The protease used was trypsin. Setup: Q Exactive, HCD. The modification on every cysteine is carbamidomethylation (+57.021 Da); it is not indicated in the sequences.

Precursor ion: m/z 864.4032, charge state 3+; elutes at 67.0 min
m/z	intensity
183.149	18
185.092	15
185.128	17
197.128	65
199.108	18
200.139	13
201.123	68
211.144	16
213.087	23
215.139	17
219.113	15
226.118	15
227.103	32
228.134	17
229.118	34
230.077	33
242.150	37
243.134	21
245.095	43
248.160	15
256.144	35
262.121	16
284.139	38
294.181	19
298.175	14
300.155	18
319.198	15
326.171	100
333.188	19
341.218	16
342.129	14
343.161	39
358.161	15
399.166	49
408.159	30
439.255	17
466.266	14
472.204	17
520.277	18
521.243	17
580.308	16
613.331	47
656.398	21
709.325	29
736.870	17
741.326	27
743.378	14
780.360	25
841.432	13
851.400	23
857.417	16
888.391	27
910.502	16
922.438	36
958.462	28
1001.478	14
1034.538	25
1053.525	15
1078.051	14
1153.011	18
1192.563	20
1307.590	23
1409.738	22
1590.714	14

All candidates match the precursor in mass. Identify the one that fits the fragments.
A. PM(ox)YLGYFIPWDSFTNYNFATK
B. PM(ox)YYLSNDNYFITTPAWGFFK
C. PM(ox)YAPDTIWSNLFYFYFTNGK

Selected: A, PM(ox)YLGYFIPWDSFTNYNFATK.

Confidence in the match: 0.99
Ion assignments: 399.166 internal PWD, 245.095 b2, 408.159 b3, 958.462 y8, 888.391 b7, 741.326 b6, 1034.538 b9-CH4SO, 1307.590 y11, 1192.563 y10, 521.243 b4, 580.308 y5, 857.417 y7, 248.160 y2, 319.198 y3, 743.378 y6, 1001.478 b8, 466.266 y4, 1590.714 y13